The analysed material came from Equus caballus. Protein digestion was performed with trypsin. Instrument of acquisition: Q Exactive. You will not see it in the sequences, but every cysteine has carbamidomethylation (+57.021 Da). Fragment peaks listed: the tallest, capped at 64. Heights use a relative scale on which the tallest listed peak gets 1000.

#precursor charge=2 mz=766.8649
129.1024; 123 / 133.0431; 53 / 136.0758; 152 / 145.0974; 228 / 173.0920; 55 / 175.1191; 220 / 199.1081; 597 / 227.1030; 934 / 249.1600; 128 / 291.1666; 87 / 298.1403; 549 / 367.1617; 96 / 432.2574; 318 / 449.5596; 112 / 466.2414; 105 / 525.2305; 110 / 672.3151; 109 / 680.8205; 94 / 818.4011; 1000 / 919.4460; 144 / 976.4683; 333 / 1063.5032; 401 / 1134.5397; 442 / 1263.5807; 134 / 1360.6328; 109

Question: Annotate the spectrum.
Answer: 175.1191 = y1+ | 432.2574 = y4+ | 818.4011 = y8+ | 919.4460 = y9+ | 976.4683 = y10+ | 1063.5032 = y11+ | 1134.5397 = y12+ | 1263.5807 = y13+ | 1360.6328 = y14+ | 680.8205 = y14++ | 173.0920 = b2+ | 145.0974 = a2+ | 199.1081 = int. TP | 227.1030 = int. PE | 298.1403 = int. APE

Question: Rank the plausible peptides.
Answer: TAPEASGTPSSDAVSR
Estimated probability: 0.99

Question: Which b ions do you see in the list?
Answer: b2.